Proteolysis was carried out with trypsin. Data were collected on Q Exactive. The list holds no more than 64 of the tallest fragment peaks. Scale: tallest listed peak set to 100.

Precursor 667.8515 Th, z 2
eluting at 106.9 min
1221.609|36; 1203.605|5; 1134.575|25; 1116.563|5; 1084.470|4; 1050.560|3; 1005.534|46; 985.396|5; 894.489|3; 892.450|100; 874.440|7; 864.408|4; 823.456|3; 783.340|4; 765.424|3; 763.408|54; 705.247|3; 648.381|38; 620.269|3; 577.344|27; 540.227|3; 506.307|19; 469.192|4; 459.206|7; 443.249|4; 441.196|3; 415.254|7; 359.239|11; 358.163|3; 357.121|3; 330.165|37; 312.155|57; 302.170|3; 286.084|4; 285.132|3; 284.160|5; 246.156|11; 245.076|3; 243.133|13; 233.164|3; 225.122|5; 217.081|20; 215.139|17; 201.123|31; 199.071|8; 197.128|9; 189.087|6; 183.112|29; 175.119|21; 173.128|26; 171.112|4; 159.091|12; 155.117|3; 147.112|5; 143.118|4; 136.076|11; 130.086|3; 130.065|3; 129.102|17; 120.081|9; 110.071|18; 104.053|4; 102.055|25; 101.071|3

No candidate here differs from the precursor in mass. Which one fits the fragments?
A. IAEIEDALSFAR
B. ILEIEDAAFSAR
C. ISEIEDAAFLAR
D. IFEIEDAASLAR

The answer is C, ISEIEDAAFLAR. Looking at matched b and y ions, we get 3 for A, 3 for B, 14 for C and 4 for D.

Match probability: 0.99
Fragment assignments: [(175.119, "y1"), (246.156, "y2"), (359.239, "y3"), (506.307, "y4"), (577.344, "y5"), (648.381, "y6"), (763.408, "y7"), (892.450, "y8"), (1005.534, "y9"), (1134.575, "y10"), (1221.609, "y11"), (201.123, "b2"), (330.165, "b3"), (443.249, "b4"), (874.440, "y8-H2O"), (1116.563, "y10-H2O"), (1203.605, "y11-H2O"), (183.112, "b2-H2O"), (312.155, "b3-H2O"), (173.128, "a2"), (302.170, "a3"), (415.254, "a4"), (189.087, "internal-SE-CO"), (199.071, "internal-SE-H2O"), (215.139, "internal-EI-CO"), (217.081, "internal-SE"), (225.122, "internal-EI-H2O"), (243.133, "internal-EI"), (245.076, "internal-ED"), (358.163, "internal-IED"), (459.206, "internal-SEIE"), (102.055, "imm. E"), (120.081, "imm. F")]